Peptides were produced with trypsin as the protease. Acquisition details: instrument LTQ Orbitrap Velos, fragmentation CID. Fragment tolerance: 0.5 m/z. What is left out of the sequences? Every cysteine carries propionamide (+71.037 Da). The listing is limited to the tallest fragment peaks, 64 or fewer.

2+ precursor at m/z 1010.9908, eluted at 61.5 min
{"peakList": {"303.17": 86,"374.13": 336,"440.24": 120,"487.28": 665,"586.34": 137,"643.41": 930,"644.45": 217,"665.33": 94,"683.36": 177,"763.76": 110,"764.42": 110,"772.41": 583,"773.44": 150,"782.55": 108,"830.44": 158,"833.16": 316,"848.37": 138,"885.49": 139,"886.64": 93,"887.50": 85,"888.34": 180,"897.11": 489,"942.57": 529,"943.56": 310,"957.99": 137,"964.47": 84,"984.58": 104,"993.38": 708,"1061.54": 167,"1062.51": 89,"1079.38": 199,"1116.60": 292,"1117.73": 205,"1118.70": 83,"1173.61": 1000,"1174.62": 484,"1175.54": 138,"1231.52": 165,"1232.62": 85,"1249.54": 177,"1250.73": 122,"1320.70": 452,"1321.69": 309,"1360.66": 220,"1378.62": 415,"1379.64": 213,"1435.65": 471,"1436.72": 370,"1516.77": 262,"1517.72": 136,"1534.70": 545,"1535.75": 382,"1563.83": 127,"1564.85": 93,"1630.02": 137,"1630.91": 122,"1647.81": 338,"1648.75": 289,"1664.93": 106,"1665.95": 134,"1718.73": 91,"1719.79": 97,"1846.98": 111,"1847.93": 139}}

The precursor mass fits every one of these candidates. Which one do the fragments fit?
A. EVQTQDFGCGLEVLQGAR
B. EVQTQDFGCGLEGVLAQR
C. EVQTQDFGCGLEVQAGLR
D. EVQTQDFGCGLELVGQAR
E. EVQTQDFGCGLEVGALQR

Choose B, EVQTQDFGCGLEGVLAQR.

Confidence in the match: 99%
Fragment ions:
303.17 y2
374.13 y3
487.28 y4
643.41 y6
772.41 y7
885.49 y8
942.57 y9
1116.60 y10
1173.61 y11
1320.70 y12
1563.83 y14
782.55 y14++
1664.93 y15
833.16 y15++
897.11 y16++
848.37 b7
1079.38 b9
1249.54 b11
1378.62 b12
1534.70 b14
1647.81 b15
1718.73 b16
1846.98 b17
440.24 b4-H2O
683.36 b6-H2O
830.44 b7-H2O
888.34 b8-NH3
1061.54 b9-H2O
1231.52 b11-H2O
1360.66 b12-H2O
1516.77 b14-H2O
586.34 b5 or y5
1435.65 y13 or b13
644.45 y6 M+1
773.44 y7 M+1
886.64 y8 M+1
943.56 y9 M+1
1062.51 b9-H2O M+1
1117.73 y10 M+1
1174.62 y11 M+1
1232.62 b11-H2O M+1
1250.73 b11 M+1
1321.69 y12 M+1
1379.64 b12 M+1
1535.75 b14 M+1
1564.85 y14 M+1
1648.75 b15 M+1
1665.95 y15 M+1
1719.79 b16 M+1
1847.93 b17 M+1